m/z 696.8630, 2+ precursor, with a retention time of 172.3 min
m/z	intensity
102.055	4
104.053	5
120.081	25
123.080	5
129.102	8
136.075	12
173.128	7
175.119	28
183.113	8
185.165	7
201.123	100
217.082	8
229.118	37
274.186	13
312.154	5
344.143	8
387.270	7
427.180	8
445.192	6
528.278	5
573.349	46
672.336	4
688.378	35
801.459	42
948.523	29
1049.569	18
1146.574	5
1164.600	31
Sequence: DLDTFLDWLVR
Match confidence: 0.99
Could also be: none close
Mods: none
Explained intensity: 86%
Backbone bonds with an ion: 9 of 10
From protein: Spectrin beta chain (Sptbn4, Q8VIE5)
Residues: 1092-1102
Taxon: Mus musculus
Neutral mass: 1391.711 Da
Identified fragments: 175.119 [y1]; 274.186 [y2]; 387.270 [y3]; 573.349 [y4]; 688.378 [y5]; 801.459 [y6]; 948.523 [y7]; 1049.569 [y8]; 1164.600 [y9]; 229.118 [b2]; 344.143 [b3]; 445.192 [b4]; 427.180 [b4-H2O]; 201.123 [a2]; 217.082 [internal-DT]; 528.278 [internal-LDWL]; 120.081 [immonium F]

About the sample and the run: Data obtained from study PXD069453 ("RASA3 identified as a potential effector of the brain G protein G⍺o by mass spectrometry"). Source organism: Mus musculus. Sample details: material: whole brain lysate immunoprecipitate; treatment: anti-Gαo IP, GTPγS; dose: 100 µM nucleotide; extract: gel plug in-gel tryptic digest. Peptides were generated by digestion with trypsin. Instrument for these spectra: Q Exactive Plus.